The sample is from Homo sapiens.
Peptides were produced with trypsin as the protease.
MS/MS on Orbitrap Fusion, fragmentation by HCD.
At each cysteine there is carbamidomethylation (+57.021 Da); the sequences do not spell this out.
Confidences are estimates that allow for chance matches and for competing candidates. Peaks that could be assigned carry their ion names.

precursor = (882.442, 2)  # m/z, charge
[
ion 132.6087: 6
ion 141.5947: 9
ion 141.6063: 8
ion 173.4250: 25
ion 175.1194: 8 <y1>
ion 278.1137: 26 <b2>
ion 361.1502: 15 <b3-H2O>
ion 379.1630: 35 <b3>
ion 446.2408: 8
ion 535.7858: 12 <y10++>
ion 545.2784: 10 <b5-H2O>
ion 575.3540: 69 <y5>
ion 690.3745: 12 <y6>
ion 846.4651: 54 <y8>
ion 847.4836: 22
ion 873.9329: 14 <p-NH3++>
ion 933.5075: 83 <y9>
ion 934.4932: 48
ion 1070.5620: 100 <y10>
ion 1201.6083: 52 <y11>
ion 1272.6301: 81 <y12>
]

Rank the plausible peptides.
{"YNTIAMHSGVDTSVLR": 0.99}

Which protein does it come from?
Sestrin-2 (SESN2, P58004), residues 375 to 390.

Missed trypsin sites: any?
No, none.

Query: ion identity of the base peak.
The annotation at m/z 1070.5620 is y10, which stands for the last 10 residues (HSGVDTSVLR), charge 1+.

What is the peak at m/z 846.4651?
m/z 846.4651 is identified as y8, representing the last 8 residues (GVDTSVLR), charge 1+.